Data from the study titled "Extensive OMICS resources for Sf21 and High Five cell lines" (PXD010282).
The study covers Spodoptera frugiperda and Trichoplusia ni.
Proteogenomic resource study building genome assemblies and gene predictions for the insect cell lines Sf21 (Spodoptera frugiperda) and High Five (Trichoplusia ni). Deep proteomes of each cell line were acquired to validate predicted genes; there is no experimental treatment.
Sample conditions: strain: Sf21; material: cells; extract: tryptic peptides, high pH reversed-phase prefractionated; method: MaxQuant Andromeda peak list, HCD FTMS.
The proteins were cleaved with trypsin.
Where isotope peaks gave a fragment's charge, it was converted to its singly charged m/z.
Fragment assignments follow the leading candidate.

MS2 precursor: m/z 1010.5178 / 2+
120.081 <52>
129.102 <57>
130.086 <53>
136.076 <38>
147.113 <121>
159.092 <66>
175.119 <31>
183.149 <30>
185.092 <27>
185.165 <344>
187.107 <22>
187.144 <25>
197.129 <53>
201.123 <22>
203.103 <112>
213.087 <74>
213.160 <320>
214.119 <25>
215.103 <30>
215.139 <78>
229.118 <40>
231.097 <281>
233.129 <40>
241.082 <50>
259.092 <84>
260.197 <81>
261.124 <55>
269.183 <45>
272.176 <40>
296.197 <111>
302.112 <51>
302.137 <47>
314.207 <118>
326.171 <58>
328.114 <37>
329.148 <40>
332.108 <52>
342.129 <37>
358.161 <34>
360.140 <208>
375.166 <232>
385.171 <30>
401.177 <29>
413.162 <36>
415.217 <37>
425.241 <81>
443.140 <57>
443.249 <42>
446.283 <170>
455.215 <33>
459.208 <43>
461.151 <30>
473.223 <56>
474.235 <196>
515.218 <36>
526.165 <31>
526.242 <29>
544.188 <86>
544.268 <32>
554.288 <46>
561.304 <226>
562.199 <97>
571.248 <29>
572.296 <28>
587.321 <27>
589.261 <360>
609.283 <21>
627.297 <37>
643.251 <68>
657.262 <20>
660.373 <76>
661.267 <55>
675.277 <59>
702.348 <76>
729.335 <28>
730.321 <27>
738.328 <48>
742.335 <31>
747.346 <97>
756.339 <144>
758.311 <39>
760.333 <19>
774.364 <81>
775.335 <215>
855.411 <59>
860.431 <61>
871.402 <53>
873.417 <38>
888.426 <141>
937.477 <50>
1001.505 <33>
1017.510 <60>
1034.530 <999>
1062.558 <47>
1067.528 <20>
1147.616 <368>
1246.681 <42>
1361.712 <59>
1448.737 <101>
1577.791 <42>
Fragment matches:
147.113: y(1)
260.197: y(2)
561.304: y(4)
660.373: y(5)
937.477: y(7)
1034.530: y(8)
1147.616: y(9)
1246.681: y(10)
1361.712: y(11)
1448.737: y(12)
1577.791: y(13)
213.160: b(2)
314.207: b(3)
443.249: b(4)
572.296: b(5)
873.417: b(8)
129.102: y(1)-H2O
130.086: y(1)-NH3
1017.510: y(8)-NH3
296.197: b(3)-H2O
425.241: b(4)-H2O
554.288: b(5)-H2O
756.339: b(7)-H2O
855.411: b(8)-H2O
185.165: a(2)
1001.505: parent-H2O 2+
187.107: int(DV-CO)
187.144: int(LT-CO)
197.129: int(LT-H2O)
203.103: int(TE-CO)
213.087: int(TE-H2O)
214.119: int(NV)
215.103: int(DV)
215.139: int(LT)
231.097: int(TE)
233.129: int(PY-CO)
241.082: int(EE-H2O)
259.092: int(EE)
261.124: int(PY)
302.112: int(DW)
302.137: int(SDV)
329.148: int(NVD)
332.108: int(ESD)
342.129: int(TEE-H2O)
360.140: int(TEE)
375.166: int(PYN)
415.217: int(SDVL)
461.151: int(EESD)
473.223: int(LTEE)
474.235: int(PYNV)
589.261: int(PYNVD)
136.076: imm(Y)
159.092: imm(W)
Peptide matches: {"VLTEESDVLPYNVDWIK": "99%"}
Chemical formula: C93H142N20O30 | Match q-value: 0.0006 | From protein: D-2-hydroxyglutarate dehydrogenase, mitochondrial (LOC118281643, A0A2H1V529) | Residues: 64-80 | Neutral mass: 2019.021 Da